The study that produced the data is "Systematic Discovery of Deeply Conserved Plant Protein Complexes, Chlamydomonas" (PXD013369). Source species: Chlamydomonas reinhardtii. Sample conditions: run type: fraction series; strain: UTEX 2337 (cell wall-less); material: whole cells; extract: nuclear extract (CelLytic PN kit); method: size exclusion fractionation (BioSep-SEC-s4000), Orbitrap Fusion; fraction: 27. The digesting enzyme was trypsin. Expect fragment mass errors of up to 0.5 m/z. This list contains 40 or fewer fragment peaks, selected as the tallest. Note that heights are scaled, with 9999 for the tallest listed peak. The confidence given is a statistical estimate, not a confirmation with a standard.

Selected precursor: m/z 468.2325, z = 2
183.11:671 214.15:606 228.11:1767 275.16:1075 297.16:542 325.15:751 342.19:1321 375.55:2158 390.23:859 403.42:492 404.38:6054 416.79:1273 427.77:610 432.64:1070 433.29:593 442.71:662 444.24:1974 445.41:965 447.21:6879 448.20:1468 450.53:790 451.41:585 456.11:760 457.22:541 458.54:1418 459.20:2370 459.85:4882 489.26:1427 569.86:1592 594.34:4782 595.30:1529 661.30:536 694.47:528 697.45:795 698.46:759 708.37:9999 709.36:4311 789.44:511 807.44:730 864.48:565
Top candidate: AGVNFGDGAK
Est. probability: 99%
Calculated monoisotopic mass: 934.4508 Da
Precursor error: -0.4 ppm
Explained intensity: 67%
Protein match: Uncharacterized protein (CHLRE_02g077401v5, A0A2K3E099)
Species: Chlamydomonas reinhardtii
Measured neutral mass: 934.450 Da
Assignments:
228.11: b3+
275.16: y3+
325.15: b4-NH3+
342.19: b4+
390.23: y4+
404.38: y8++
432.64: y9++
447.21: y5+
448.20: y5+ isotope
459.20: precursor-H2O++
489.26: b5+
594.34: y6+
595.30: y6+ isotope
661.30: b7+
708.37: y7+
709.36: y7+ isotope
807.44: y8+
864.48: y9+